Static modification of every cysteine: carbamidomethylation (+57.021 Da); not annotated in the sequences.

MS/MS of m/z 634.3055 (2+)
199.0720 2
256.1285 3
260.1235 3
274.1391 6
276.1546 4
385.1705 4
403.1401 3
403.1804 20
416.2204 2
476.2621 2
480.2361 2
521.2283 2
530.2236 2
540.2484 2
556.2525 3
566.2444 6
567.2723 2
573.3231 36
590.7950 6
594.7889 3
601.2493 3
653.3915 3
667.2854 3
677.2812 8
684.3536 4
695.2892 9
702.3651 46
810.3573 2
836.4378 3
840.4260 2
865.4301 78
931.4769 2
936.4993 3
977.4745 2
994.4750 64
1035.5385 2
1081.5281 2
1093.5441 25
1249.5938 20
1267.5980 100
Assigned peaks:
| m/z | ion |
|---|---|
| 276.1546 | y2+ |
| 476.2621 | y3+ |
| 573.3231 | y4+ |
| 702.3651 | y5+ |
| 865.4301 | y6+ |
| 994.4750 | y7+ |
| 1093.5441 | y8+ |
| 590.7950 | y9++ |
| 274.1391 | b3+ |
| 403.1804 | b4+ |
| 566.2444 | b5+ |
| 695.2892 | b6+ |
| 684.3536 | y5-H2O+ |
| 256.1285 | b3-H2O+ |
| 385.1705 | b4-H2O+ |
| 677.2812 | b6-H2O+ |
| 1267.5980 | precursor+ |
Best candidate: SSVEYEPK[+72.0211]EK
Match probability: 90%
Also possible: nothing close
Modified residues: lactylation on K8
Elemental formula: C55H86N12O22
Precursor mass error: -1.2 ppm
Explained intensity: 85%
From protein: Propionyl-CoA carboxylase alpha chain, mitochondrial (Pcca, Q91ZA3)
Position in protein: 48-57
Neutral mass: 1266.596 Da
Cleavage: one end was not made by the enzyme
Stretches of unproven order: E9-K10

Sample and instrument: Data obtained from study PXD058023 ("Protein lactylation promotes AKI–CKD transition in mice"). Sample organism: Mus musculus. Sample conditions: material: kidney. Proteins were digested with trypsin. Analysis was carried out on timsTOF Pro. Where isotope peaks gave a fragment's charge, it was converted to its singly charged m/z.